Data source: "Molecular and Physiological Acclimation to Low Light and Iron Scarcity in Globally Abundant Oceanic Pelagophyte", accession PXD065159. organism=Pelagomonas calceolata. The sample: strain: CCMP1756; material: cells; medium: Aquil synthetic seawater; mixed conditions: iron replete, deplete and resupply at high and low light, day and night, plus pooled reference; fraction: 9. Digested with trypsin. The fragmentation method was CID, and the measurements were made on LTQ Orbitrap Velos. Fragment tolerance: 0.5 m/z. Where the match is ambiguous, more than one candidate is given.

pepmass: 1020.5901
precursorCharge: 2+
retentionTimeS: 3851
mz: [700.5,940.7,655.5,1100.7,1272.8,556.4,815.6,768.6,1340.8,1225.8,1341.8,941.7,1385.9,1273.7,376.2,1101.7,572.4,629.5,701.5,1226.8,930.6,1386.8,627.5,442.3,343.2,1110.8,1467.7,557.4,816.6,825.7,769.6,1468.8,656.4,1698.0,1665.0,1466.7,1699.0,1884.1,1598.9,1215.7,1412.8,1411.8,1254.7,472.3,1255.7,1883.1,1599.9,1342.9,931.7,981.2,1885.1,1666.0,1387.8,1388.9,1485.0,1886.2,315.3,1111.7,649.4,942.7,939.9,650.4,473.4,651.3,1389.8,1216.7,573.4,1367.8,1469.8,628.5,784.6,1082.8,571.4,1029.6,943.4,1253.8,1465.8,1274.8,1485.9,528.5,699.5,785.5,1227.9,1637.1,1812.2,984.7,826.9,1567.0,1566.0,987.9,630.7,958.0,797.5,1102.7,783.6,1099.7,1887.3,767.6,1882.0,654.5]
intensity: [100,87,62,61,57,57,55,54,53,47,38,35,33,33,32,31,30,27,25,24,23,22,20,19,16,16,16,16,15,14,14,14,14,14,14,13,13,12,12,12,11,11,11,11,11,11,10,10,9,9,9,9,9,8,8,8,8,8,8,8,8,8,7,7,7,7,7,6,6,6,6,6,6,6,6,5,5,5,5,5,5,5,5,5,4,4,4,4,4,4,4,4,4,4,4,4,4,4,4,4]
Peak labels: y1 (376.2); y3 (572.4); y4 (629.5); y5 (700.5); y6 (815.6); y7 (930.6); y8 (1029.6); y9 (1100.7); y10 (1215.7); y11 (1272.8); y12 (1385.9); y13 (1485.0); y14 (1598.9); y15 (1698.0); b1 (343.2); b2 (442.3); b3 (556.4); b4 (655.5); b5 (768.6); b6 (825.7); b7 (940.7); b9 (1110.8); b10 (1225.8); b11 (1340.8); b12 (1411.8); b13 (1468.8); b14 (1566.0); b15 (1665.0); y11-H2O (1254.7); y12-H2O (1367.8); a1 (315.3); a3 (528.5); a4 (627.5); b3+i (557.4); y3+i (573.4); y4+i (630.7); b4+i (656.4); y5+i (701.5); b5+i (769.6); y6+i (816.6); b6+i (826.9); y7+i (931.7); b7+i (941.7); y9+i (1101.7); b9+i (1111.7); y10+i (1216.7); b10+i (1226.8); y11+i (1273.7); b11+i (1341.8); y12+i (1386.8); b12+i (1412.8); b13+i (1469.8); y13+i (1485.9); b14+i (1567.0); y14+i (1599.9); b15+i (1666.0); y15+i (1699.0)
Match: [TMT6plex]-IVNVIGDAVDDAGPVK[TMT6plex]
Certainty: firm
Molecular formula: C85[13C]8H156N20[15N]2O28; Monoisotopic mass: 2039.1669 Da; Matched intensity: 82%; Bonds covered: 15 of 15; Source protein: ATP synthase subunit beta (PECAL_5P13680, A0A8J2STP4); Protein positions: 108-123; Organism: Pelagomonas calceolata; Precursor neutral mass: 2039.166 Da; Residues whose order the peaks leave open: none